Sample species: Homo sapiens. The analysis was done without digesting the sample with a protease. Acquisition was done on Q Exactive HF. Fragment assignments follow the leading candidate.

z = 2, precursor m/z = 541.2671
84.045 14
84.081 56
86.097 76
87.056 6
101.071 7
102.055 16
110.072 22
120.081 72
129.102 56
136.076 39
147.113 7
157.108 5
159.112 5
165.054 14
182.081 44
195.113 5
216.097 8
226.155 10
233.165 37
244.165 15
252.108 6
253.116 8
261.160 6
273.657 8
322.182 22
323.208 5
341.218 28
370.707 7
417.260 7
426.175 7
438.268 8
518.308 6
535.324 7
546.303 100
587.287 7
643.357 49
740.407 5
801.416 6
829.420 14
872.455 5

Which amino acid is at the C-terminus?
It is tyrosine (Y).

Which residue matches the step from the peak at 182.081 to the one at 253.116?
The distance between the peaks is 71.035, which fits the residue mass of alanine (A), 71.037.

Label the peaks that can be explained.
182.081 (y1+ +Y), 253.116 (y2+ +A), 216.097 (b2+ +SQ), 587.287 (b5+ +RSQ), 829.420 (b7+ +LE), 801.416 (a7+), 84.045 (immonium E-H2O), 86.097 (immonium L/I), 101.071 (immonium Q), 102.055 (immonium E), 136.076 (immonium Y)

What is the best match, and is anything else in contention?
SQRSQLEAY [0.98]

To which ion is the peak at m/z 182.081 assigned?
The signal at m/z 182.081 corresponds to y1+, namely the last residue (Y), charge 1+.

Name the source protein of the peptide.
Ataxin-1 (ATXN1, P54253), residues 169 to 177.

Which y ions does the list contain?
y1 and y2.

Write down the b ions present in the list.
b2, b5 and b7.